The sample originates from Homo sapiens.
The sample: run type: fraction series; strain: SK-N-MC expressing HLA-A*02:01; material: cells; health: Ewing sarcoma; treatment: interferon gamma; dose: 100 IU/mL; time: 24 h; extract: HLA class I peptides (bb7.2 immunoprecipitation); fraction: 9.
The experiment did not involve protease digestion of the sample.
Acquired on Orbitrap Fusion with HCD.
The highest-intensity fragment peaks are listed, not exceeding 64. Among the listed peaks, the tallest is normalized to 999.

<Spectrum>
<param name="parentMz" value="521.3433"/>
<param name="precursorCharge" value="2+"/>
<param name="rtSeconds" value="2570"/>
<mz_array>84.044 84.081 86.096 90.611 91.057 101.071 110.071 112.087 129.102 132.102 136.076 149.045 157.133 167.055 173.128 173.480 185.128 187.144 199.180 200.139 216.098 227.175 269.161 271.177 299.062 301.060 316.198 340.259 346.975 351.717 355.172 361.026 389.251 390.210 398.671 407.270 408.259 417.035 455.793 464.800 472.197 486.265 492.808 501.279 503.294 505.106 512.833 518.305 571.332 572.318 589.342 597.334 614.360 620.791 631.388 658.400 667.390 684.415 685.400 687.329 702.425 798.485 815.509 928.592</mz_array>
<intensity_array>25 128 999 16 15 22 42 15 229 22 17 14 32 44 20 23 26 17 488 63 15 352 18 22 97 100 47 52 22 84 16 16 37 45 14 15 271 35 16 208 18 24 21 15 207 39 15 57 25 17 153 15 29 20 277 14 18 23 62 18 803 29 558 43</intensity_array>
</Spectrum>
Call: LLIAKNTRL
Confidence: 0.99
Modified residues: none
Elemental formula: C47H88N14O12
Theoretical neutral mass: 1040.6706 Da
Backbone bonds with an ion: 7 of 8
Source protein: DNA damage-binding protein 1 (DDB1, Q16531)
Precursor neutral mass: 1040.672 Da
Order not fixed by the main ion series: T7-R8
Peaks accounted for: [(86.096, "imm L/I"), (702.425, "y6"), (815.509, "y7"), (199.180, "a2"), (227.175, "b2"), (631.388, "y5"), (408.259, "y7^2"), (464.800, "y8^2"), (503.294, "y4"), (84.081, "imm K-NH3"), (351.717, "y6^2"), (200.139, "internal AK"), (685.400, "y6-NH3"), (340.259, "b3"), (316.198, "y5^2"), (928.592, "y8"), (389.251, "y3"), (157.133, "internal IA-CO"), (798.485, "y7-NH3"), (614.360, "y5-NH3"), (185.128, "internal IA"), (486.265, "y4-NH3"), (684.415, "y6-H2O"), (271.177, "y2-NH3"), (132.102, "y1"), (455.793, "b8^2"), (512.833, "p-NH3^2"), (112.087, "imm R-NH3"), (216.098, "internal NT")]